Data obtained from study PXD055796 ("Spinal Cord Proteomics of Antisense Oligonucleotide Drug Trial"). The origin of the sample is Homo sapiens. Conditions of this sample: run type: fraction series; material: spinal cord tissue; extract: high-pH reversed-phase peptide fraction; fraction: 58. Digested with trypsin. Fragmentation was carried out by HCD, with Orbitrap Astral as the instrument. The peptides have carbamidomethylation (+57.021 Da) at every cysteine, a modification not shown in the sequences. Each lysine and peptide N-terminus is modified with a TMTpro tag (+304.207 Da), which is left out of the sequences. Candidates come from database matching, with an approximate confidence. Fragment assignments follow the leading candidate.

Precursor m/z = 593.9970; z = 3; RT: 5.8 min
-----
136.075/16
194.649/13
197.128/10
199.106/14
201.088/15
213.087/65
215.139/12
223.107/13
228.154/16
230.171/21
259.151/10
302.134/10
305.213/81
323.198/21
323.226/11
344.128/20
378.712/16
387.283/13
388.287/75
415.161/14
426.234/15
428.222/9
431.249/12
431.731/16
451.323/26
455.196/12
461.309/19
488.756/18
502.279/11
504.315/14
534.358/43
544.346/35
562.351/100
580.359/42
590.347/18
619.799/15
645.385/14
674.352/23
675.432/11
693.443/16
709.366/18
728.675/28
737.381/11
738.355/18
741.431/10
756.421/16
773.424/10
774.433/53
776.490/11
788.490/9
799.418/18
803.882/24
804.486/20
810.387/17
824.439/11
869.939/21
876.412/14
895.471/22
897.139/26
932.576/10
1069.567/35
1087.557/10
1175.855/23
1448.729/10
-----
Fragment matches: 451.323 -> y1 +K; 580.359 -> y2 +E; 693.443 -> y3 +I; 1087.557 -> b6; 562.351 -> y2-H2O; 675.432 -> y3-H2O; 136.075 -> Y immonium; 305.213 -> intact tag
Assignment: DPLM[+15.9949]YFIEK, probable
Modified residues: oxidation on M4; Theoretical neutral mass: 1778.9774 Da; Error: -4.6 ppm; Bond coverage: 3 of 8; Protein: Myomesin-2 (MYOM2, P54296); Location: 540-548; Organism: Homo sapiens; Precursor neutral mass: 1778.969 Da; Residues the ladder does not order: D1-F6